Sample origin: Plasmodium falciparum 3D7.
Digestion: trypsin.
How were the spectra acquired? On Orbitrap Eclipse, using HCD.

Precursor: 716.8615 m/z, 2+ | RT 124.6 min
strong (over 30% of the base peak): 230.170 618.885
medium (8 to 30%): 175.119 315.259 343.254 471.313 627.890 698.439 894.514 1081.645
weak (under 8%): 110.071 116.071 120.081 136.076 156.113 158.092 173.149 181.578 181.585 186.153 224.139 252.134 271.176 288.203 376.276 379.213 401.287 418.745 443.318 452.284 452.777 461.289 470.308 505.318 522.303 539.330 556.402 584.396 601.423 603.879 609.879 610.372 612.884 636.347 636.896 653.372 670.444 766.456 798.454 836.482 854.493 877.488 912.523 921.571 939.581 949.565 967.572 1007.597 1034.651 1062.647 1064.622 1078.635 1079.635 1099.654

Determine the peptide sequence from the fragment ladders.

Precursor: m/z 716.8615; charge: 2+; neutral mass: 1431.708 Da.

y series read C-terminus first; origin at water plus a proton (19.018):
y1 175.119: +156.101 = R
y2 288.203: +113.084 = L/I
y3 401.287: +113.084 = L/I
From the final y ion to the whole peptide (MH+): 1031.43 = residues left unassigned

b series, reading in from the N-terminus, initial value a proton (1.007):
b1 343.254: +342.247 = L/I with the terminal +229.16
b2 471.313: +128.059 = Q
b3 584.396: +113.083 = L/I
b4 698.439: +114.043 = N

b 698.439 plus y 401.287 differs from the neutral mass plus two protons by 334.00 = residues left unassigned

That gives [TMT6plex]-LQLN[334.00]LLR; these steps do not settle the rest. Mass does not tell L from I, so L stands for either.

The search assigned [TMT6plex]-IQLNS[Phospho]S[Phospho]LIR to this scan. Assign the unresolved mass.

- S[Phospho]S[Phospho]: calculated 333.997, observed 334.00
Total: 1431.709 Da calculated, 1431.708 Da from the precursor.

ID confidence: 99%
Ion assignments: 175.119 y1; 288.203 y2; 401.287 y3; 343.254 b1; 471.313 b2; 584.396 b3; 698.439 b4; 158.092 y1-NH3; 271.176 y2-NH3; 470.308 y4-H3PO4; 315.259 a1; 443.318 a2; 556.402 a3; 670.444 a4; 230.170 tag ion